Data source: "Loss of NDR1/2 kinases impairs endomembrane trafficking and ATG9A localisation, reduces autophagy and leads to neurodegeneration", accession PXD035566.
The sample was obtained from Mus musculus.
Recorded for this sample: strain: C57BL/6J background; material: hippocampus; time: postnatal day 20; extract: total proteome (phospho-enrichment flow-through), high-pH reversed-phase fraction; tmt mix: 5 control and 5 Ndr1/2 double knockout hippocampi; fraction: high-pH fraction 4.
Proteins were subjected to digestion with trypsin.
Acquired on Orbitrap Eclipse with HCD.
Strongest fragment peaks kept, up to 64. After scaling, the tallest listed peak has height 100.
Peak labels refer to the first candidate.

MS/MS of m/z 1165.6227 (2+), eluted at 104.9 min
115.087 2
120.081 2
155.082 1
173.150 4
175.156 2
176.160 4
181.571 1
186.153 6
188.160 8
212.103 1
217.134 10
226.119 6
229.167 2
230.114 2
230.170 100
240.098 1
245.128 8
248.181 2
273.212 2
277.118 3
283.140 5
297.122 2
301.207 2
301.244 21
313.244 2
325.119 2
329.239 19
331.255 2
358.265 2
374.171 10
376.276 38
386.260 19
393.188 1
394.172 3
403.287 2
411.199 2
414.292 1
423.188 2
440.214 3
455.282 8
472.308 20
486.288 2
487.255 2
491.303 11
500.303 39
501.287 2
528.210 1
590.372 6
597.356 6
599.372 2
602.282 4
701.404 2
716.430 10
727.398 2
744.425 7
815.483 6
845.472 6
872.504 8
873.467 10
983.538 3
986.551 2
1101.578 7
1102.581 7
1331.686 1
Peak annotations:
376.276,y1
491.303,y2
590.372,y3
815.483,y5
872.504,y6
329.239,b1
386.260,b2
500.303,b3
597.356,b4
744.425,b5
873.467,b6
986.551,b7
1101.578,b8
701.404,y4-17
983.538,y7-17
727.398,b5-17
301.244,a1
358.265,a2
472.308,a3
716.430,a5
845.472,a6
155.082,internal-GP
212.103,internal-NP
217.134,internal-PF-28
226.119,internal-PQ
230.114,internal-TQ
245.128,internal-PF
277.118,internal-FE
283.140,internal-QGP
374.171,internal-PFE
411.199,internal-QQGP
440.214,internal-PQVD
487.255,internal-PFEL
602.282,internal-PFELD
120.081,imm. F
230.170,whole tag
1102.581,b8 isotope
Best match: [TMT6plex]-VGNPFELDTQQGPQVDK[TMT6plex]
Assignment confidence: 99%
Modifications: a TMT 6/10/11-plex tag on the N-terminus and a TMT 6/10/11-plex tag on K17; Chemical formula: C97[13C]8H166N24[15N]2O33; Share of listed intensity explained: 86%; Backbone bonds with an ion: 13 of 16; From protein: Aldehyde dehydrogenase X, mitochondrial (Aldh1b1, Q9CZS1); Protein positions: 350-366; Observed mass: 2329.231 Da; Residues the ladder does not order: T9-Q11, P13-Q14